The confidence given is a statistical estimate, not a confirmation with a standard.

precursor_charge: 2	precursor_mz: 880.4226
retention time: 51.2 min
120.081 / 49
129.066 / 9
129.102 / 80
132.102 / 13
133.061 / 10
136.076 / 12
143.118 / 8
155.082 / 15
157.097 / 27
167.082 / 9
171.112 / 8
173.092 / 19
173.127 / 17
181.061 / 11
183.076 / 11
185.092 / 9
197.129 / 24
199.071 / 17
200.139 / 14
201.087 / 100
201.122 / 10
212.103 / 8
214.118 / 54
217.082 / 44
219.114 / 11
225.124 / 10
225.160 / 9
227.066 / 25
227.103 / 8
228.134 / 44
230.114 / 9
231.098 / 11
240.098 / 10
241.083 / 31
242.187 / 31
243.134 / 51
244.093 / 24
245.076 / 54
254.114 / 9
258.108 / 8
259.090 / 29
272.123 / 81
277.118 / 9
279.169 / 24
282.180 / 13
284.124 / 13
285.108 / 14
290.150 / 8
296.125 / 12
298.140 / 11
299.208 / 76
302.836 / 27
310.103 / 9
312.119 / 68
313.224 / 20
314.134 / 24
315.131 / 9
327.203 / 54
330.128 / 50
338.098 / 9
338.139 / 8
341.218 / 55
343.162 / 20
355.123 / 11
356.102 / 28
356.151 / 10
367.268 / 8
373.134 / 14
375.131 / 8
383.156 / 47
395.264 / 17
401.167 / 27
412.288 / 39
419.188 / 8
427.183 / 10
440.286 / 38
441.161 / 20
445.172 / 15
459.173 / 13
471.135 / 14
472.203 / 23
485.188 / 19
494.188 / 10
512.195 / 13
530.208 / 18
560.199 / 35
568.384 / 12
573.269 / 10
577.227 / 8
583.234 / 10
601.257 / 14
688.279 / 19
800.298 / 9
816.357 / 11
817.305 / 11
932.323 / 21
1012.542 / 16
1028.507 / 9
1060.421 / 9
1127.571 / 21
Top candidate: VGGLLKPSEMDQEDEL (99%)
Modified residues: none | Elemental formula: C74H122N18O29S | Precursor mass error: -2.2 ppm | Intensity explained: 22% | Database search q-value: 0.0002 | Precursor neutral mass: 1758.831 Da | Order not fixed by the main ion series: V1-G2, P7-M10, Q12-E15
Annotation:
mz,ion
129.102,a2
132.102,y1
157.097,b2
214.118,b3
243.134,y2-18
299.208,a4
327.203,b4
412.288,a5
440.286,b5
568.384,b6
1012.542,b10
1127.571,b11

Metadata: The sample: material: conidial surface peptides (trypsin shaving); medium: potato dextrose agar. The peptides come from proteins digested with trypsin. Mass spectrometer used: Q Exactive HF.